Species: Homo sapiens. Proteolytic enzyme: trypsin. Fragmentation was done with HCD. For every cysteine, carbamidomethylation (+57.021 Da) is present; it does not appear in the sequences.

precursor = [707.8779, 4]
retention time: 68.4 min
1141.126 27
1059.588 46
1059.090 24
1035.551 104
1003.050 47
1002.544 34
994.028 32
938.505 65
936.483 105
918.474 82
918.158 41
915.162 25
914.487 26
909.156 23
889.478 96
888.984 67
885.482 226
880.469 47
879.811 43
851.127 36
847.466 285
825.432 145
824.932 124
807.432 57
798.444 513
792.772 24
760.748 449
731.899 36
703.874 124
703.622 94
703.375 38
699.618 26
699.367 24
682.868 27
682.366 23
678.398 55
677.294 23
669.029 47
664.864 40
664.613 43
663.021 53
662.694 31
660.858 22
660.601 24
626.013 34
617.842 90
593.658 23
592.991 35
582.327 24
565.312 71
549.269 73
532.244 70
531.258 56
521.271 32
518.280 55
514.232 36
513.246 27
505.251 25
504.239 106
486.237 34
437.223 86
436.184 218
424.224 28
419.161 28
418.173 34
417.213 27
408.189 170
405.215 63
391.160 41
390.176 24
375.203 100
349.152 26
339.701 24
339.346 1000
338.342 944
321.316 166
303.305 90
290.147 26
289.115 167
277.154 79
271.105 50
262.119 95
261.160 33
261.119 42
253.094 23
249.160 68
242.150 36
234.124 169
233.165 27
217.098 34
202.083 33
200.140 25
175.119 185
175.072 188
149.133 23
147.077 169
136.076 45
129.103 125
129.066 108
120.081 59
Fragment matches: y1 +R = 175.119; y2 +D = 290.147; y4 +KF = 565.312; y5 +L = 678.398; y5^2+ = 339.701; y6 +E = 807.432; y7 +E = 936.483; y8 +V = 1035.551; y8^2+ = 518.280; y9^2+ +K = 582.327; y10^2+ +A = 617.842; y11^2+ +E = 682.366; y12^2+ +V = 731.899; y14^2+ +GE = 824.932; y15^2+ +K = 888.984; y15^3+ = 592.991; y16^3+ +V = 626.013; y17^2+ +Q = 1002.544; y18^2+ +L = 1059.090; y19^3+ +Y = 760.748; y20^3+ +L = 798.444; y21^3+ +F = 847.466; y22^3+ +N = 885.482; y23^3+ +S = 914.487; b2 +SS = 175.072; b3 +N = 289.115; b4 +F = 436.184; b5 +L = 549.269; y7-18 = 918.474; y15-17^2+ = 880.469; y17-17^2+ = 994.028; b3-18 = 271.105; b4-18 = 418.173; b4-17 = 419.161; b5-18 = 531.258; b5-17 = 532.244; a2 = 147.077; a3 = 261.119; a4 = 408.189; a5 = 521.271; p-18^4+ = 703.375; p-17^4+ = 703.622; internal AK = 200.140; internal SN = 202.083; internal FL-28 = 233.165; internal NF-28 = 234.124; internal LQ = 242.150; internal LY-28 = 249.160; internal FL = 261.160; internal NF = 262.119; internal LY = 277.154; internal SNF = 349.152; internal NFL = 375.203; internal YLQ = 405.215; internal FLY = 424.224; Imm-F = 120.081; Imm-Y = 136.076; y11^2+ isotope = 682.868; p-17^4+ isotope = 703.874; y14^2+ isotope = 825.432; y15^2+ isotope = 889.478; y17^2+ isotope = 1003.050; y18^2+ isotope = 1059.588
Possible identities:
1. SSNFLYLQVKGEVEAKVEELKFDR (99%)
Mods: none
Molecular formula: C128H202N32O40
Calculated monoisotopic mass: 2827.4756 Da
Error: +2.4 ppm
Matched intensity: 61%
Protein match: Protein HTATIP2 (HTATIP2, Q9BUP3)
Residues: 138-161
Taxon: Homo sapiens
Neutral mass: 2827.482 Da